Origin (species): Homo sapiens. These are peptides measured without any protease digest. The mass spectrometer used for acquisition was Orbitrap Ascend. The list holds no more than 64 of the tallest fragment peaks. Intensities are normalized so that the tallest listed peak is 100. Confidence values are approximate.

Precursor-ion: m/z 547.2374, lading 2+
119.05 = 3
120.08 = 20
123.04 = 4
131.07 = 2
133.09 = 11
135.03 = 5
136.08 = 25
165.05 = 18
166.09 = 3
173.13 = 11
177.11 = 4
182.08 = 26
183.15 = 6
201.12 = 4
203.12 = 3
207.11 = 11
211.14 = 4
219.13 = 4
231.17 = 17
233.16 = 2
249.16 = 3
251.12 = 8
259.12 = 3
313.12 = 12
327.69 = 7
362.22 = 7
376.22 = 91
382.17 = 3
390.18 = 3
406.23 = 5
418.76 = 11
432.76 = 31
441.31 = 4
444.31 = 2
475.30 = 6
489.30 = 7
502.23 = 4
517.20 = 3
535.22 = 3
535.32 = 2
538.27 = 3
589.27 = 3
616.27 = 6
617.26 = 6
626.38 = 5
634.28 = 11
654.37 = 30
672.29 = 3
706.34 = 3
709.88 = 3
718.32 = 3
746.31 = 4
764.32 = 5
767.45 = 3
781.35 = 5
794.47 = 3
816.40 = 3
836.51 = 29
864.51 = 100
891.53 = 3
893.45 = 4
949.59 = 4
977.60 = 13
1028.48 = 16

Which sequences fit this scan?
SFEGNVFMY
Certainty: very strong, 99%

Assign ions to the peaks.
immonium F 120.08; immonium Y 136.08; y1 182.08; a2 207.11; y2 313.12; b5-H2O 517.20; b5 535.22; b6-H2O 616.27; b6-NH3 617.26; b6 634.28; b7-NH3 764.32; b7 781.35

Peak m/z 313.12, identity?
m/z 313.12 is assigned as y2, that is, the last 2 residues (MY), charge 1+.

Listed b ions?
b5, b6 and b7.

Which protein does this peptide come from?
Cell cycle control protein 50A (TMEM30A, Q9NV96), residues 113 to 121.

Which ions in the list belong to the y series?
y1 and y2.